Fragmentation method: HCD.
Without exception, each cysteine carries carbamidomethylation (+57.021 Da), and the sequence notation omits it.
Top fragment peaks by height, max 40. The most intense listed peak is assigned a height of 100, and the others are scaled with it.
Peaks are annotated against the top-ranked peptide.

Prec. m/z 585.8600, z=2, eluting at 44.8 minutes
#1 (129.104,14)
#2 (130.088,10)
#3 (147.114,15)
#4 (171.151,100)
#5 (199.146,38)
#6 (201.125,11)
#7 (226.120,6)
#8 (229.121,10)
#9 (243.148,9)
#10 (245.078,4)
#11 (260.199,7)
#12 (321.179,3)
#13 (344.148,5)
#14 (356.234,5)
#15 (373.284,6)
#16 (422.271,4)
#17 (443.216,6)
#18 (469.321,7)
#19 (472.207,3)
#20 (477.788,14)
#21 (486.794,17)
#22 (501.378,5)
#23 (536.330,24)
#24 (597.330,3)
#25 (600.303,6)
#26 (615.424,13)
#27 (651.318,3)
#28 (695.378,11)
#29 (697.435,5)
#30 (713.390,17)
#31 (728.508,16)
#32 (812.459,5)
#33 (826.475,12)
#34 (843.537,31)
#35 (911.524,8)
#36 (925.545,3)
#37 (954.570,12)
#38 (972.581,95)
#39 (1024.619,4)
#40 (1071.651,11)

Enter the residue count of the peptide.
10 residues.

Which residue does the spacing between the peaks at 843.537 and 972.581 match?
Between the peaks lies a gap of 129.044, matching glutamate (E), for which the residue mass is 129.043.

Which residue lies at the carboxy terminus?
Lysine [K].

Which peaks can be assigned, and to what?
147.114 = y1+ +K, 260.199 = y2+ +L, 373.284 = y3+ +L, 501.378 = y4+ +K, 615.424 = y5+ +N, 728.508 = y6+ +I, 843.537 = y7+ +D, 422.271 = y7++, 972.581 = y8+ +E, 486.794 = y8++, 1071.651 = y9+ +V, 536.330 = y9++, 199.146 = b2+ +VV, 443.216 = b4+ +ED, 911.524 = b8+, 1024.619 = b9+ +L, 129.104 = y1-H2O+, 130.088 = y1-NH3+, 954.570 = y8-H2O+, 477.788 = y8-H2O++, 171.151 = a2+, 201.125 = int. VE-CO, 229.121 = int. VE, 243.148 = int. NK, 245.078 = int. ED, 344.148 = int. VED, 356.234 = int. INK, 469.321 = int. INKL, 472.207 = int. EDIN

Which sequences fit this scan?
VVEDINKLLK - 0.99

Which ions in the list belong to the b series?
b2, b4, b8 and b9.

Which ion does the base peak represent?
Identity of m/z 171.151: a2+ - the first 2 residues (VV), charge 1+, minus CO.

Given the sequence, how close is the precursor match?
A theoretical m/z of 585.8583 puts the error at +3.0 ppm.